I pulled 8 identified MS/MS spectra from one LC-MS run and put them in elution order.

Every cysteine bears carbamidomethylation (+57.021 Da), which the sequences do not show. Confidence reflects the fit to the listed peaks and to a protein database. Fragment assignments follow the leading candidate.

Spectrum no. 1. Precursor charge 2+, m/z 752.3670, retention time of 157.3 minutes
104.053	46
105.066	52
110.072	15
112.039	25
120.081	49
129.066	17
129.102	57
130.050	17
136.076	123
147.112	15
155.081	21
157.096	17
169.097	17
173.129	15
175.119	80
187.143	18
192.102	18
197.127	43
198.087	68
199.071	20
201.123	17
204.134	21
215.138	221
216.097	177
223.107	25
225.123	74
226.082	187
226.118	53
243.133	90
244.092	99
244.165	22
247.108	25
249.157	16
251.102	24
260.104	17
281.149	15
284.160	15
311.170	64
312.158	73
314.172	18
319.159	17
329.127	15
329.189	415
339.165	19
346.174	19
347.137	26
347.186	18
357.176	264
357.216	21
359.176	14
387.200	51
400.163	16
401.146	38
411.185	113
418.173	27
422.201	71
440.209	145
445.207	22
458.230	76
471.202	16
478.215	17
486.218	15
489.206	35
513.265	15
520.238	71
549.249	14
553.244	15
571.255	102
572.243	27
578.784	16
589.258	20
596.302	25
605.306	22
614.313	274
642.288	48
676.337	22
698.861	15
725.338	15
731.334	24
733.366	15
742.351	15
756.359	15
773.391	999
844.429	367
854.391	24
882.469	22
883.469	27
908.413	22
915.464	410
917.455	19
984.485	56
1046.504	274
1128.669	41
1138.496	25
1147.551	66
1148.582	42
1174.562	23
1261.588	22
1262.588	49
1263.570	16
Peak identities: 175.12 is y1 +R, 329.19 is y3 +PG, 605.31 is y5 +FE, 676.34 is y6 +A, 773.39 is y7 +P, 387.20 is y7 2+, 844.43 is y8 +A, 915.46 is y9 +A, 1174.56 is y11 +QM, 1261.59 is y12 +S, 243.13 is b2 +EL, 458.23 is b4 +SQ, 589.26 is b5 +M, 731.33 is b7 +AA, 1046.50 is b10 +PAF, 756.36 is y7-NH3, 578.78 is y11-H2O 2+, 225.12 is b2-H2O, 312.16 is b3-H2O, 440.21 is b4-H2O, 571.26 is b5-H2O, 572.24 is b5-NH3, 642.29 is b6-H2O, 215.14 is a2, 155.08 is PG internal, 169.10 is AP internal, 173.13 is LS-CO internal, 198.09 is SQ-H2O internal, 201.12 is LS internal, 216.10 is SQ internal, 260.10 is QM internal, 311.17 is AAPA internal, 329.13 is SQM-H2O internal, 347.14 is SQM internal, 418.17 is SQMA internal, 445.21 is PAFE internal, 104.05 is imm(M), 120.08 is imm(F)
Possible identities: {"ELSQMAAPAFEPGR": "very high, 99%"}
Modified residues: none
Bond coverage: 11 of 13
Organism: Homo sapiens

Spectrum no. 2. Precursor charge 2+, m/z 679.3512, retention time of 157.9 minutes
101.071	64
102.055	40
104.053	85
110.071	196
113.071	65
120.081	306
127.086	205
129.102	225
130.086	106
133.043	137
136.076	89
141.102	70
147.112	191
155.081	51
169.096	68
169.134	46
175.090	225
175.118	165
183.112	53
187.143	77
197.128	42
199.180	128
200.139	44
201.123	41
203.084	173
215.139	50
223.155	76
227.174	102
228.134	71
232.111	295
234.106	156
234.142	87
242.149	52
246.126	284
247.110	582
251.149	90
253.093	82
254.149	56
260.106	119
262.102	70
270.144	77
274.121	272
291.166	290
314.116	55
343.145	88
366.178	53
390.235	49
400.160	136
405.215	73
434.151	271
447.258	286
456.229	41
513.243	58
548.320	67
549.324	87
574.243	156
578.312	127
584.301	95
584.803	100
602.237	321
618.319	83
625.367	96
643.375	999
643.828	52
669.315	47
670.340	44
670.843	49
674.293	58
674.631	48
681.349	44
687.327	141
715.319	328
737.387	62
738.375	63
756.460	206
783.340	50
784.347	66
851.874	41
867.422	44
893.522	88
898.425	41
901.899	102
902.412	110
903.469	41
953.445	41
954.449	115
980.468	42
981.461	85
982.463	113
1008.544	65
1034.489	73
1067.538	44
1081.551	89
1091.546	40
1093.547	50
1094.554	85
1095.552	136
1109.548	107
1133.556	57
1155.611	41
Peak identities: 147.11 is y1 +K, 234.14 is y2 +S, 291.17 is y3 +G, 390.24 is y4 +V, 447.26 is y5 +G, 643.38 is y7 +PV, 756.46 is y8 +I, 893.52 is y9 +H, 1008.54 is y10 +D, 1155.61 is y11 +F, 578.31 is y11 2+, 643.83 is y12 2+ +M, 203.08 is b2 +AM, 602.24 is b5 +FDH, 715.32 is b6 +I, 456.23 is b8 2+ +PV, 1067.54 is b10 +GV, 129.10 is y1-H2O, 130.09 is y1-NH3, 625.37 is y7-H2O, 175.09 is a2, 574.24 is a5, 687.33 is a6, 670.34 is precursor-H2O 2+, 670.84 is precursor-NH3 2+, 254.15 is PVG internal, 366.18 is DHI internal, 400.16 is FDH internal, 513.24 is FDHI internal, 104.05 is imm(M), 110.07 is imm(H), 120.08 is imm(F)
Possible identities: {"AMFDHIPVGVGSK": "very high, 99%"}
Modified residues: none
Bond coverage: 11 of 12
Organism: Homo sapiens

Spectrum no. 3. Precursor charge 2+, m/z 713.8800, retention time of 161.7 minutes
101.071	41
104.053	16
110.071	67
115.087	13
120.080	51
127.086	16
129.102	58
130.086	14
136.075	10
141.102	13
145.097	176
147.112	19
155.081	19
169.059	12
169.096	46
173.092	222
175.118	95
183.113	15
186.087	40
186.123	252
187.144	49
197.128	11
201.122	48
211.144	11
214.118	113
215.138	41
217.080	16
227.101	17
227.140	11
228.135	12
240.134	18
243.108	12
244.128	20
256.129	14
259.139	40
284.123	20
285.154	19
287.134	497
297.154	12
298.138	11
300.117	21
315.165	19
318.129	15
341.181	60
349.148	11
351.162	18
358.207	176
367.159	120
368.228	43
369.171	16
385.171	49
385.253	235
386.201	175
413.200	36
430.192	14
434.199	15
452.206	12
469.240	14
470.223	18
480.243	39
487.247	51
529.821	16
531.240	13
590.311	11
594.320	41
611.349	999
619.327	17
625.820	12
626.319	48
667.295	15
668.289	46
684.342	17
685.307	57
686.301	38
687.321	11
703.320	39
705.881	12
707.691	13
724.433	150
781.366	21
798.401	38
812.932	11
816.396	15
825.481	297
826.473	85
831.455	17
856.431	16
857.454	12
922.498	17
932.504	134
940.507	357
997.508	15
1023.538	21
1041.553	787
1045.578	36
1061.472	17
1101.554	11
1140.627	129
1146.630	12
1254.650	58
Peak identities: 175.12 is y1 +R, 385.25 is y3 +PL, 611.35 is y5 +PE, 724.43 is y6 +I, 825.48 is y7 +T, 940.51 is y8 +D, 1041.55 is y9 +T, 1140.63 is y10 +V, 173.09 is b2 +TA, 287.13 is b3 +N, 386.20 is b4 +V, 487.25 is b5 +T, 703.32 is b7 +DT, 368.23 is y3-NH3, 594.32 is y5-NH3, 922.50 is y8-H2O, 1023.54 is y9-H2O, 619.33 is y11-NH3 2+, 155.08 is b2-H2O, 369.17 is b4-NH3, 469.24 is b5-H2O, 470.22 is b5-NH3, 685.31 is b7-H2O, 686.30 is b7-NH3, 798.40 is b8-H2O, 145.10 is a2, 259.14 is a3, 358.21 is a4, 183.11 is VT-H2O internal, 186.09 is AN internal, 186.12 is NV-CO internal, 187.14 is TI-CO internal, 197.13 is TI-H2O internal, 201.12 is VT internal, 211.14 is IP internal, 214.12 is NV internal, 215.14 is TI internal, 217.08 is TD internal, 227.10 is PE internal, 285.15 is ANV internal, 297.15 is NVT-H2O internal, 300.12 is TDT-H2O internal, 315.17 is NVT internal, 318.13 is TDT internal, 430.19 is NVTD internal
Possible identities: {"TANVTDTIPEPLR": "very high, 99%"}
Modified residues: none
Bond coverage: 9 of 12
Organism: Homo sapiens

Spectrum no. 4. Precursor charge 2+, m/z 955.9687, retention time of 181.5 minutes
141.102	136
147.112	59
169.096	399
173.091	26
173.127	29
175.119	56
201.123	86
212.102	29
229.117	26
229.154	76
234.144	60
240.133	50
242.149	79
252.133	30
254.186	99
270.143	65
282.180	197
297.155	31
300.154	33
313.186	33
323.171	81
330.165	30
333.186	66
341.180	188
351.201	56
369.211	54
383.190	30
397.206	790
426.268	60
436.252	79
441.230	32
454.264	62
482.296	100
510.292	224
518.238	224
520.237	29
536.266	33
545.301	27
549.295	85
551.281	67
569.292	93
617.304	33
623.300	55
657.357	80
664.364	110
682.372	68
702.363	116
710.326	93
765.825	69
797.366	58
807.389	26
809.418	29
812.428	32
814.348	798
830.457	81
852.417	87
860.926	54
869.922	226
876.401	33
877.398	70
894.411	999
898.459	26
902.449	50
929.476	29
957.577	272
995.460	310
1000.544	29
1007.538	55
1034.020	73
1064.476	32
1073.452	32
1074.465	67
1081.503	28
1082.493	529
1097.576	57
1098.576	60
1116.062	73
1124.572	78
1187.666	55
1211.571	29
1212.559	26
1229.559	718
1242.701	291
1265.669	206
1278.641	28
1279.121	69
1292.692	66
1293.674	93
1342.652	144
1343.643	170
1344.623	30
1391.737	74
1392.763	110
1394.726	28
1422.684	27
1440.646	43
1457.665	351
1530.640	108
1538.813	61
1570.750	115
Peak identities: 147.11 is y1 +K, 234.14 is y2 +S, 536.27 is y5 +NST, 623.30 is y6 +S, 710.33 is y7 +S, 797.37 is y8 +S, 894.41 is y9 +P, 995.46 is y10 +T, 1082.49 is y11 +S, 1229.56 is y12 +F, 1342.65 is y13 +I, 1457.67 is y14 +D, 1570.75 is y15 +I, 869.92 is y17 2+ +PA, 173.09 is b2 +TA, 270.14 is b3 +P, 341.18 is b4 +A, 454.26 is b5 +I, 569.29 is b6 +D, 682.37 is b7 +I, 876.40 is y9-H2O, 1064.48 is y11-H2O, 1440.65 is y14-NH3, 860.93 is y17-H2O 2+, 252.13 is b3-H2O, 323.17 is b4-H2O, 436.25 is b5-H2O, 551.28 is b6-H2O, 664.36 is b7-H2O, 898.46 is b9-H2O, 242.15 is a3, 313.19 is a4, 426.27 is a5, 141.10 is AP-CO internal, 169.10 is AP internal, 201.12 is ID-CO internal, 229.12 is ID internal, 240.13 is APA internal, 282.18 is PAI internal, 300.15 is AID internal, 397.21 is PAID internal, 510.29 is PAIDI internal, 657.36 is PAIDIF internal
Possible identities: {"TAPAIDIFSTPSSSNSTSK": "very high, 99%"}
Modified residues: none
Bond coverage: 15 of 18
Organism: Homo sapiens

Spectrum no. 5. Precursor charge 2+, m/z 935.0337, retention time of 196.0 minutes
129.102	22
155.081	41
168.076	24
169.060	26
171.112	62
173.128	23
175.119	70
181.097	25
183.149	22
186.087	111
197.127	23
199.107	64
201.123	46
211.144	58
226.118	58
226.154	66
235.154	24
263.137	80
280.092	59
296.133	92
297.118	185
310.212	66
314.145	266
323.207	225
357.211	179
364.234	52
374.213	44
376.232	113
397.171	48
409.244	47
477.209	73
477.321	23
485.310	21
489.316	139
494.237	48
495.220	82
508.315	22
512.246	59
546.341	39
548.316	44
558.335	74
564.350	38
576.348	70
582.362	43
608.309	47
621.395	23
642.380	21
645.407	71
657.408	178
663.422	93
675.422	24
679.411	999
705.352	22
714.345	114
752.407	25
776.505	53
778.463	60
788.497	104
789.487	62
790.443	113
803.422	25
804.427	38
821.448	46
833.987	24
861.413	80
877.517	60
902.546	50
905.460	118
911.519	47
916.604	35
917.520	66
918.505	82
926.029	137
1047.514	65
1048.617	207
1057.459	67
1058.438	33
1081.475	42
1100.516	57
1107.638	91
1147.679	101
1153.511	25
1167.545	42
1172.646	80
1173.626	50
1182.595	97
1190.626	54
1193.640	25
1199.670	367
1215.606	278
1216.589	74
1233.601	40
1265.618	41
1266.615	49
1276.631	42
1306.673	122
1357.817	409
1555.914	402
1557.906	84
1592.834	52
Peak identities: 357.21 is y4, 485.31 is y5 +K, 582.36 is y6 +P, 679.41 is y7 +P, 1048.62 is y10 +IQQ, 1147.68 is y11 +V, 1357.82 is y13 +PL, 1555.91 is y15 +PT, 778.46 is y15 2+, 186.09 is b2 +QG, 314.15 is b3 +Q, 512.25 is b5 +PT, 821.45 is b8 +PLV, 790.44 is y8-NH3, 918.51 is y9-NH3, 168.08 is b2-H2O, 169.06 is b2-NH3, 296.13 is b3-H2O, 297.12 is b3-NH3, 494.24 is b5-H2O, 495.22 is b5-NH3, 705.35 is b7-NH3, 804.43 is b8-NH3, 1172.65 is b11-H2O, 1173.63 is b11-NH3, 926.03 is precursor-H2O 2+, 155.08 is PG internal, 171.11 is PT-CO internal, 181.10 is PT-H2O internal, 183.15 is PL-CO internal, 199.11 is PT internal, 211.14 is PL internal, 226.12 is QP internal, 226.15 is PK internal, 310.21 is PLV internal, 323.21 is PPK internal, 409.24 is PTPL internal, 508.32 is PTPLV internal, 548.32 is PPKPGA internal, 621.40 is PTPLVI internal
Possible identities: {"QGQPTPLVIQQPPKPGAL": "very high, 99%"}
Modified residues: none
Bond coverage: 9 of 17
Organism: Homo sapiens

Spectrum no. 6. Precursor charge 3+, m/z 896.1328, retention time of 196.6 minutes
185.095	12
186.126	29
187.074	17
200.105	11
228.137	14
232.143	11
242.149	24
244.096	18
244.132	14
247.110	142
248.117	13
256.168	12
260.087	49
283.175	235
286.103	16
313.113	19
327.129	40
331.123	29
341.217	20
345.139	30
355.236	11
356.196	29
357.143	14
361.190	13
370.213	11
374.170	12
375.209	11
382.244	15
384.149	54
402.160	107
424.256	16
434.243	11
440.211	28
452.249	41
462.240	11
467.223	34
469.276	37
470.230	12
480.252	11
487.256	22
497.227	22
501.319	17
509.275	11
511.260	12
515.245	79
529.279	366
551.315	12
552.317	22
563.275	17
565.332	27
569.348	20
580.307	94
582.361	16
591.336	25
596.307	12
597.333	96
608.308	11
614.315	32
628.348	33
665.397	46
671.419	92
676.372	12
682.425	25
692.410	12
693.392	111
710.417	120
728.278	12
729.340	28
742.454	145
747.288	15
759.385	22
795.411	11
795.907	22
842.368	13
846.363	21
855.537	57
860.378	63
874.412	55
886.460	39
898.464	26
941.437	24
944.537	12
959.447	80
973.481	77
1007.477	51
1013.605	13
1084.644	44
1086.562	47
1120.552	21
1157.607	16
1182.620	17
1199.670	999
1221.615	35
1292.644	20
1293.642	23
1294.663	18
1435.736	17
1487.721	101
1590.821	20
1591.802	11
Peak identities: 247.11 is y2 +PM, 375.21 is y3 +K, 529.28 is y5 +PG, 628.35 is y6 +V, 759.39 is y7 +M, 874.41 is y8 +D, 973.48 is y9 +V, 1086.56 is y10 +I, 1157.61 is y11 +A, 1487.72 is y15, 1199.67 is b10, 591.34 is b10-H2O 2+, 260.09 is SGD internal, 283.18 is GPK internal, 331.12 is SGDA internal, 382.24 is VPGK internal
Possible identities: {"[Carbamyl]-KLEDGPKFLKSGDAAIVDMVPGKPM": "high, 90%"}
Modified residues: carbamylation on the N-terminus
Bond coverage: 10 of 24

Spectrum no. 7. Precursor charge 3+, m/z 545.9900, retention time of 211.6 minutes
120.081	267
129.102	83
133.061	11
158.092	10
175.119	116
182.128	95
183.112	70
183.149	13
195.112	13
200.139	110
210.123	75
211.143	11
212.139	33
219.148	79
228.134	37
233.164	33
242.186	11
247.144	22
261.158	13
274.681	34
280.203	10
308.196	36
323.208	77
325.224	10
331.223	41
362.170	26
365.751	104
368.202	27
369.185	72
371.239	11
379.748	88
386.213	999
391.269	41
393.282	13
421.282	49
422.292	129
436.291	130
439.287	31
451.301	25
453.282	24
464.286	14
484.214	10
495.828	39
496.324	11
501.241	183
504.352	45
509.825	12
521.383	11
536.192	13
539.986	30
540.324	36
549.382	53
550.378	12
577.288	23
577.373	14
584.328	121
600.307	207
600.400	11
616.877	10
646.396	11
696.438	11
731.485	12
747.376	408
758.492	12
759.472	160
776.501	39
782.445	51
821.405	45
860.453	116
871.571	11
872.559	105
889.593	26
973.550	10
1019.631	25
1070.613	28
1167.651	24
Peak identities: 175.12 is y1 +R, 386.21 is y3 +PN, 501.24 is y4 +D, 600.31 is y5 +V, 747.38 is y6 +F, 860.45 is y7 +I, 973.55 is y8 +L, 1167.65 is y10 +PP, 584.33 is y10 2+, 228.13 is b2 +QV, 776.50 is b7, 889.59 is b8 +I, 158.09 is y1-NH3, 368.20 is y3-H2O, 369.19 is y3-NH3, 484.21 is y4-NH3, 210.12 is b2-H2O, 323.21 is b3-H2O, 451.30 is b4-H2O, 274.68 is b5-H2O 2+, 646.40 is b6-NH3, 758.49 is b7-H2O, 759.47 is b7-NH3, 379.75 is b7-H2O 2+, 871.57 is b8-H2O, 872.56 is b8-NH3, 436.29 is b8-H2O 2+, 1019.63 is b9-NH3, 509.83 is b9-H2O 2+, 616.88 is b11-H2O 2+, 200.14 is a2, 539.99 is precursor-H2O 3+, 183.15 is PL-CO internal, 195.11 is PP internal, 211.14 is PL internal, 219.15 is FV-CO internal, 233.16 is IF-CO internal, 242.19 is IK internal, 247.14 is FV internal, 261.16 is IF internal, 308.20 is PPL internal, 362.17 is FVD internal, 421.28 is PPLI internal, 120.08 is imm(F), 540.32 is precursor-H2O 3+ M+1
Possible identities: {"QVIKPPLIFVDPNR": "very high, 99%"}
Modified residues: none
Bond coverage: 9 of 13
Organism: Homo sapiens

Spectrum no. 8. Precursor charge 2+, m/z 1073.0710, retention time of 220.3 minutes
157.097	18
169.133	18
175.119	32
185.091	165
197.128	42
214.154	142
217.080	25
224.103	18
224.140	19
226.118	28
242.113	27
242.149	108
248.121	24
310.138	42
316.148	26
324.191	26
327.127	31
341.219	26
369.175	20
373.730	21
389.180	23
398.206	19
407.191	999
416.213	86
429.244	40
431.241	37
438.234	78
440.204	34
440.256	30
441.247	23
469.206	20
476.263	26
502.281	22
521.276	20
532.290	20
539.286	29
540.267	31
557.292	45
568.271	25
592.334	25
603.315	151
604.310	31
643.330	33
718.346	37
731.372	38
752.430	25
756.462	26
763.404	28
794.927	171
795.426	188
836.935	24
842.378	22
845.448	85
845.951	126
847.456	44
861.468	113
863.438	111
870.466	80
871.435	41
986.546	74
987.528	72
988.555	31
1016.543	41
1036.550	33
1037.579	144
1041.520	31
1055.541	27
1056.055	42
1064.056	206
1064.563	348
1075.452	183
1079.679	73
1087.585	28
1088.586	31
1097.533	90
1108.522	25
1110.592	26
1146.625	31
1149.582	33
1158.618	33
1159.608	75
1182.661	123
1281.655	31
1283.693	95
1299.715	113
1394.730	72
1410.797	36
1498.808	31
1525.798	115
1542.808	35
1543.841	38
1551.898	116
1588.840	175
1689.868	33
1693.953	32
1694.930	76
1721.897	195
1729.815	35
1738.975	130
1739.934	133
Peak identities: 310.14 is y3 +SGF, 407.19 is y4 +P, 603.32 is y6 +PV, 718.35 is y7 +D, 1016.54 is y10 +GLK, 1087.59 is y11 +A, 1158.62 is y12 +A, 1394.73 is y14 +HV, 1588.84 is y16 +PP, 794.93 is y16 2+, 1689.87 is y17 +T, 845.45 is y17 2+, 242.15 is b2 +QI, 341.22 is b3 +V, 557.29 is b5 +DT, 987.53 is b9, 1299.72 is b13, 1542.81 is b15 +KD, 1738.98 is b17 +PV, 389.18 is y4-H2O, 836.94 is y17-NH3 2+, 224.14 is b2-H2O, 324.19 is b3-NH3, 438.23 is b4-H2O, 539.29 is b5-H2O, 540.27 is b5-NH3, 871.44 is b8-NH3, 1041.52 is b10-NH3, 521.28 is b10-NH3 2+, 1410.80 is b14-NH3, 1525.80 is b15-NH3, 763.40 is b15-NH3 2+, 1721.90 is b17-NH3, 861.47 is b17-NH3 2+, 214.15 is a2, 1064.06 is precursor-H2O 2+, 1064.56 is precursor-NH3 2+, 157.10 is PS-CO internal, 169.13 is PV-CO internal, 185.09 is PS internal, 197.13 is PV internal, 217.08 is DT internal, 224.10 is PSG-H2O internal, 242.11 is PSG internal, 316.15 is VDT internal, 431.24 is PPHV internal, 476.26 is PHVAA internal, 795.43 is y16 2+ M+1, 845.95 is y17 2+ M+1, 1088.59 is y11 M+1
Possible identities: {"QIVDTPPHVAAGLKDPVPSGF": "very high, 99%"}
Modified residues: none
Bond coverage: 13 of 20
Organism: Homo sapiens

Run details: The sample under study is from Homo sapiens. Conditions of this sample: strain: K562; treatment: none (nuclear proteome); extract: nuclear extract, FASP digest; method: label-free, SAX fractionation; fraction: SAX pH 11. For these spectra the fragmentation method was HCD.